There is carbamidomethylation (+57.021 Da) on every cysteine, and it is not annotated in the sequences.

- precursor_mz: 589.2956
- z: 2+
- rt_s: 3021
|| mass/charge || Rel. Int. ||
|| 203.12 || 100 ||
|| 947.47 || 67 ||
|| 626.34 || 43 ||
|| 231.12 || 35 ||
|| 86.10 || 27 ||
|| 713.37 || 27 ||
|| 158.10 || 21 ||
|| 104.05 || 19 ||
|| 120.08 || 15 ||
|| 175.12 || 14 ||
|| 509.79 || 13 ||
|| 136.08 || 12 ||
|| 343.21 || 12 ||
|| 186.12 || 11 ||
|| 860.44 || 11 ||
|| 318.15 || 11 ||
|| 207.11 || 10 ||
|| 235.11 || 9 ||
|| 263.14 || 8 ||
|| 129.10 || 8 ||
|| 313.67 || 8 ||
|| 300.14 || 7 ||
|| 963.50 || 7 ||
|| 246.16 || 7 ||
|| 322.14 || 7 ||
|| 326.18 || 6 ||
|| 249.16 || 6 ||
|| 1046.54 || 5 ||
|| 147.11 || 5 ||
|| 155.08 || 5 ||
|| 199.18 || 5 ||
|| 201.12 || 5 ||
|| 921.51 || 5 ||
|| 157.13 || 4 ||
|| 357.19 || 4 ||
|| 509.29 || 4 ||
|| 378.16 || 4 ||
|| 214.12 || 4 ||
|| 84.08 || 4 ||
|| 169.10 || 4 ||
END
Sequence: MVSFSPWPAR - 0.99
Formula: C55H80N14O13S; Theoretical neutral mass: 1176.5750 Da; Matched intensity: 73%; Source protein: Cytokine-like nuclear factor N-PAC (PSYICH_LOCUS3594, A0A9P0GAM1); Organism: Psylliodes chrysocephalus; Measured neutral mass: 1176.577 Da; Stretches of unproven order: P6-W7
Interpreted peaks:
104.05	imm(M)
120.08	imm(F)
169.10	int(PA)
175.12	y1
203.12	a2
207.11	int(SF-CO)
231.12	b2
235.11	int(SF)
246.16	y2
300.14	b3-H2O
313.67	y5 2+
318.15	b3
322.14	int(SFS)
326.18	y3-NH3
343.21	y3
357.19	y6 2+
626.34	y5
713.37	y6
860.44	y7
947.47	y8
1046.54	y9

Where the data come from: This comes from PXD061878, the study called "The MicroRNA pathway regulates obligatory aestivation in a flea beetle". This one is from Psylliodes chrysocephalus. The study asks whether the microRNA pathway regulates obligatory summer dormancy (aestivation) in the cabbage stem flea beetle. Female adults fed dsRNA against Dicer-1 and Drosha, or control dsRNA against GFP, were sampled before aestivation (5 days) and during aestivation (15 days), with controls also at 30 days. Whole-body proteomes were compared by label-free quantification. The protease used was trypsin. MS instrument: Q Exactive | fragmentation: HCD.